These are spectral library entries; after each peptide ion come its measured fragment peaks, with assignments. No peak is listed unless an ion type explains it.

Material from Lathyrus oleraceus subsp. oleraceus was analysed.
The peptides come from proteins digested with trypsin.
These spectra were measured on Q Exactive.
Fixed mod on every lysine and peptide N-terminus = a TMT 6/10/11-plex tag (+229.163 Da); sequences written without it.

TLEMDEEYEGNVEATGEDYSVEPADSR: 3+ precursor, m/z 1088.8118
BEGIN PEAKS
136.08 [47] Y immonium,
158.09 [6] y1-NH3,
172.07 [6] internal-GN,
175.12 [14] y1,
187.07 [7] internal-EG,
230.17 [10] tag ion,
245.12 [6] y2-NH3,
262.15 [100] y2,
265.12 [6] internal-EY-CO,
284.12 [10] internal-PAD,
293.11 [10] internal-EY,
302.10 [5] internal-GED,
331.22 [13] b1,
444.30 [11] b2,
528.24 [10] y5-NH3,
545.27 [70] y5,
573.34 [39] b3,
674.31 [22] y6,
704.38 [17] b4,
773.37 [8] y7,
819.41 [42] b5,
860.41 [16] y8,
920.46 [8] a6,
948.45 [44] b6,
1023.47 [15] y9,
1049.50 [11] a7,
1059.48 [7] b7-H2O,
1077.50 [82] b7,
1138.50 [8] y10,
1240.56 [17] b8,
1324.57 [10] y12,
1369.60 [13] b9,
1425.62 [8] y13,
1540.67 [9] b11
END PEAKS
Estimated confidence: 0.99

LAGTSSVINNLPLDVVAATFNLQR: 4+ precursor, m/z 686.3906
BEGIN PEAKS
120.08 [16] F immonium,
175.12 [25] y1,
183.15 [29] internal-LP-CO,
200.14 [14] internal-IN-CO,
211.14 [18] internal-LP,
228.13 [20] internal-IN,
229.09 [29] internal-NN,
230.17 [18] tag ion,
326.17 [100] internal-PLD,
342.18 [21] internal-INN,
343.25 [22] b1,
414.29 [19] b2,
425.24 [31] internal-PLDV,
471.31 [26] b3,
530.30 [24] y4,
572.36 [34] b4,
641.38 [27] b5-H2O,
659.39 [32] b5,
677.37 [33] y5,
718.43 [20] a6,
728.41 [86] b6-H2O,
746.42 [100] b6,
778.42 [40] y6,
817.50 [18] a7,
827.48 [26] b7-H2O,
845.49 [68] b7,
849.46 [44] y7,
920.49 [60] y8,
958.58 [19] b8,
1019.56 [27] y9,
1118.63 [13] y10,
1169.64 [13] b10-NH3,
1186.67 [17] b10,
1299.75 [21] b11,
1443.80 [22] y13
END PEAKS
Estimated confidence: 0.99

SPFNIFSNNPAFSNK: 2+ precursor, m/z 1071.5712
BEGIN PEAKS
120.08 [6] F immonium,
230.17 [100] tag ion,
289.21 [22] a1,
317.20 [36] b1,
359.17 [24] internal-PFN,
376.27 [19] y1,
472.25 [6] internal-PFNI,
490.32 [11] y2,
533.33 [7] a3,
561.32 [11] b3,
577.35 [21] y3,
647.37 [11] a4,
675.37 [44] b4,
724.42 [22] y4,
760.46 [14] a5,
788.45 [18] b5,
892.51 [43] y6,
935.52 [9] b6,
1022.55 [5] b7,
1250.64 [6] b9
END PEAKS
Estimated confidence: 0.99

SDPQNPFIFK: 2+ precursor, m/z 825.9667
BEGIN PEAKS
120.08 [6] F immonium,
230.17 [75] tag ion,
289.21 [7] a1,
317.20 [19] b1,
340.16 [12] internal-PQN,
359.17 [5] internal-NPF,
376.27 [22] y1,
414.22 [10] b2-H2O,
432.23 [100] b2,
523.34 [36] y2,
629.35 [9] a4,
636.43 [14] y3,
657.34 [19] b4,
743.39 [5] a5,
754.36 [4] b5-NH3,
771.38 [20] b5,
868.44 [7] b6,
880.55 [33] y5
END PEAKS
Estimated confidence: 0.99